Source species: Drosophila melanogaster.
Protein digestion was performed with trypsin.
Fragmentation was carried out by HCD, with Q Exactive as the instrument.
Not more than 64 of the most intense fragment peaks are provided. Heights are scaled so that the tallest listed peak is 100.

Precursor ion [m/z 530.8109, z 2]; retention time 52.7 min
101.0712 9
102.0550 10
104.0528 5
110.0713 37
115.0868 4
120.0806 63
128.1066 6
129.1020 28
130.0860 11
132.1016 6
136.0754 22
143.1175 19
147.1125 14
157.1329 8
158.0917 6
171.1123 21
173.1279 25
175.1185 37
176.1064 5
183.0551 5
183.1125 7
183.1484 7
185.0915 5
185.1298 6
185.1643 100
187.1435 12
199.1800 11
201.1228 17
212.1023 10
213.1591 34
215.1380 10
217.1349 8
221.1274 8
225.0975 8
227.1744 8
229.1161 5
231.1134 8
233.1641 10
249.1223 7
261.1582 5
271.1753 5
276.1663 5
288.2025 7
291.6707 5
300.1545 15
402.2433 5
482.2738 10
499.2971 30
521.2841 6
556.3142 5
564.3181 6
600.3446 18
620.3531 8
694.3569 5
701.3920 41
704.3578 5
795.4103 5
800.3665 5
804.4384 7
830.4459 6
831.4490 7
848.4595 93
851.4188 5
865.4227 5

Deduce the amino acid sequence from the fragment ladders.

Precursor: m/z 530.8109; charge: 2+; neutral mass: 1059.607 Da.

y ions in order from the C-terminus, measured from water plus a proton (19.018):
y1 175.1185: +156.1007 = R
y2 288.2025: +113.0840 = L/I
y3 402.2433: +114.0408 = N
y4 499.2971: +97.0538 = P
y5 600.3446: +101.0475 = T
y6 701.3920: +101.0474 = T
y7 848.4595: +147.0675 = F
Taking the last y ion from MH+ leaves 212.16 = a gap, perhaps L/I + V

What the steps support is <gap 212.16>FTTPNLR; they leave the rest open. I and L are not distinguished.

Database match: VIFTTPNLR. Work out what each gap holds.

The gap of 212.16 is VI, calculated 212.152.
The whole peptide comes to 1059.608 Da, against 1059.607 measured.

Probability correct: 0.99
What each peak is:
- 175.1185: y(1)
- 288.2025: y(2)
- 402.2433: y(3)
- 499.2971: y(4)
- 600.3446: y(5)
- 701.3920: y(6)
- 848.4595: y(7)
- 213.1591: b(2)
- 158.0917: y(1)-NH3
- 271.1753: y(2)-NH3
- 482.2738: y(4)-NH3
- 291.6707: y(5)-H2O^2+
- 830.4459: y(7)-H2O
- 185.1643: a(2)
- 212.1023: internal-PN
- 221.1274: internal-FT-CO
- 231.1134: internal-FT-H2O
- 233.1641: internal-IF-CO
- 249.1223: internal-FT
- 261.1582: internal-IF
- 300.1545: internal-TTP
- 120.0806: F immonium